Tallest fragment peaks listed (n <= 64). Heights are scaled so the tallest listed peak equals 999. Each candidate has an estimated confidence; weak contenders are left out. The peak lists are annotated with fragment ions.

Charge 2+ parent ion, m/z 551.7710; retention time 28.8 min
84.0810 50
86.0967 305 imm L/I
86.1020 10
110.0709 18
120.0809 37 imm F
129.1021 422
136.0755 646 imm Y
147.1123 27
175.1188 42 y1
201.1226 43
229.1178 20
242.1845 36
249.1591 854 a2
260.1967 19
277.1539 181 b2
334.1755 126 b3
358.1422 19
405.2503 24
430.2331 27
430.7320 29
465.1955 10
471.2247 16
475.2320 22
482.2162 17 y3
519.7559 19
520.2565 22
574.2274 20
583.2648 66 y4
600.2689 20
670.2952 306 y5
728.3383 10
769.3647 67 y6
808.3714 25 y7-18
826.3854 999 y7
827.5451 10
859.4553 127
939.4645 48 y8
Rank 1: YIGVSTC[Carbamidomethyl]FR
How sure: 99%
Monoisotopic mass: 1101.5277 Da
Error: -0.2 ppm
Share of listed intensity explained: 78%
Bond coverage: 7 of 8
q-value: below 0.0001
Protein match: serine--tRNA ligase (NEZAVI_LOCUS10648, A0A9P0HH46)
Organism: Nezara viridula
Residues whose order the peaks leave open: C7-F8

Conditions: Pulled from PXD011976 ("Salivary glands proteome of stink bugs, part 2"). The sample derives from Nezara viridula. Salivary gland proteomes of two phytophagous stink bugs, the invasive brown marmorated stink bug and the native southern green stink bug, were characterised by LC-MS/MS to compare salivary protein functions relevant to plant-insect interactions. This part of the dataset holds the southern green stink bug sample. Sample conditions: material: salivary glands; sex and stage: mature female; extract: soluble protein extract, trypsin digest. Proteins were cut into peptides with trypsin. The mass spectrometer used for acquisition was Q Exactive Plus.